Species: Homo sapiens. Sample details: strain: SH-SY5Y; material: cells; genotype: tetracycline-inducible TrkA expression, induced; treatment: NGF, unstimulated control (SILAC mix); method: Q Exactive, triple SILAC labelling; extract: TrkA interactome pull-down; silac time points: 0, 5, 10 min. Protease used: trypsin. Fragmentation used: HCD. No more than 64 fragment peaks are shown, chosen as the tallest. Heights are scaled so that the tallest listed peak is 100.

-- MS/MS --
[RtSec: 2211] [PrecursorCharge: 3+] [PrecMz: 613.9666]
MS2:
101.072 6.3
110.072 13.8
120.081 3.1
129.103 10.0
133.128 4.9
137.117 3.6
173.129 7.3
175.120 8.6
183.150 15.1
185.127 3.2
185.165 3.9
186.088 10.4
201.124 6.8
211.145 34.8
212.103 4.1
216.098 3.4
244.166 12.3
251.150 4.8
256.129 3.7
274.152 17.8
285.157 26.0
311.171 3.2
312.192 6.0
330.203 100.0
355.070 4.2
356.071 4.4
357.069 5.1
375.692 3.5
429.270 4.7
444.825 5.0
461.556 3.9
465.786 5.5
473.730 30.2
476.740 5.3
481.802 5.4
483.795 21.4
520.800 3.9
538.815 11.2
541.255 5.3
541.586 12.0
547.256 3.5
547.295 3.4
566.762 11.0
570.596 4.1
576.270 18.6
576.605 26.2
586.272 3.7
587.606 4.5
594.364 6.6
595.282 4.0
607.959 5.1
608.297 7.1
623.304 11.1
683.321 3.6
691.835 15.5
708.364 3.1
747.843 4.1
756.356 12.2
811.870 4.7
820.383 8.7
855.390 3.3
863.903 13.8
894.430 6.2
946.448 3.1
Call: ISQEHLADHFDSRER, probability 0.99
Modified residues: none
Calculated monoisotopic mass: 1838.8660 Da
Bond coverage: 9 of 14
Protein: 1-phosphatidylinositol 4,5-bisphosphate phosphodiesterase gamma-1 (PLCG1, P19174)
Protein positions: 1262-1276
Residues whose order the peaks leave open: A7-D8, H9-D11, S12-E14
Fragment matches: 175.12 (y_1), 547.30 (y_4), 274.15 (y_4^2), 946.45 (y_7), 473.73 (y_7^2), 566.76 (y_9^2), 623.30 (y_10^2), 691.84 (y_11^2), 756.36 (y_12^2), 820.38 (y_13^2), 547.26 (y_13^3), 863.90 (y_14^2), 576.27 (y_14^3), 201.12 (b_2), 595.28 (b_5), 708.36 (b_6), 894.43 (b_8), 683.32 (y_11-NH3^2), 747.84 (y_12-NH3^2), 811.87 (y_13-NH3^2), 855.39 (y_14-NH3^2), 311.17 (b_3-H2O), 173.13 (a_2), 607.96 (parent-H2O^3), 101.07 (Q immonium), 110.07 (H immonium), 120.08 (F immonium), 576.61 (y_14^3 13C), 608.30 (parent-H2O^3 13C)